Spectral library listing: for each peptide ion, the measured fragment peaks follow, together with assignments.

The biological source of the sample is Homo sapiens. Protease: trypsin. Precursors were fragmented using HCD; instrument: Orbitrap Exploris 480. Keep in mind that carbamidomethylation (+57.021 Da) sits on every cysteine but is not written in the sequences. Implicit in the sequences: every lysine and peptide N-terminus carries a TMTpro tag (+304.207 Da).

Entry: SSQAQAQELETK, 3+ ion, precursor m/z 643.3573
183.08 : 142 / 200.10 : 465 int. QA / 215.14 : 123 int. EL-CO / 230.17 : 267 / 240.10 : 73 int. QE-H2O / 241.08 : 120 / 243.13 : 90 int. EL / 258.11 : 187 int. QE /
295.17 : 212 / 304.17 : 204 / 305.21 : 151 intact tag / 329.15 : 102 int. AQE / 339.69 : 401 / 348.20 : 116 / 388.29 : 73 / 392.25 : 160 b1 /
403.72 : 152 / 439.24 : 177 / 451.32 : 566 y1 / 461.27 : 109 b2-H2O / 479.28 : 200 b2 / 496.30 : 112 / 552.37 : 699 y2 / 567.79 : 88 /
579.34 : 97 a3 / 589.33 : 76 b3-H2O / 607.34 : 999 b3 / 610.83 : 83 / 650.38 : 103 a4 / 663.40 : 158 y3-H2O / 678.37 : 678 b4 / 681.41 : 435 y3 /
695.40 : 84 / 778.44 : 104 a5 / 794.49 : 229 y4 / 806.43 : 521 b5 / 877.47 : 294 b6 / 923.54 : 85 y5 / 1005.53 : 69 b7 / 1130.51 : 89
Assignment confidence: 0.99

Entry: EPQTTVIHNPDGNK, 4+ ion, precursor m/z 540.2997
110.07 : 650 imm H / 115.09 : 200 / 120.08 : 75 / 136.08 : 76 / 173.13 : 64 / 175.12 : 300 / 185.09 : 80 / 226.12 : 107 int. PQ /
230.17 : 165 / 246.16 : 437 / 250.14 : 114 / 251.15 : 106 int. IH / 252.11 : 222 int. HN / 305.21 : 347 intact tag / 365.19 : 62 int. IHN / 388.29 : 131 /
404.28 : 91 / 406.26 : 215 a1 / 418.23 : 175 / 418.30 : 102 / 434.26 : 999 b1 / 451.32 : 295 y1 / 499.27 : 121 / 503.35 : 91 /
519.35 : 84 / 531.27 : 182 / 531.31 : 87 b2 / 548.34 : 132 y2-NH3 / 586.39 : 64 / 604.40 : 89 / 622.39 : 160 y3 / 643.31 : 124 /
659.37 : 103 b3 / 678.29 : 78 / 733.33 : 90 / 733.83 : 130 / 763.41 : 63 / 816.39 : 284 / 834.46 : 252 y5 / 948.51 : 63 y6
Assignment confidence: 0.99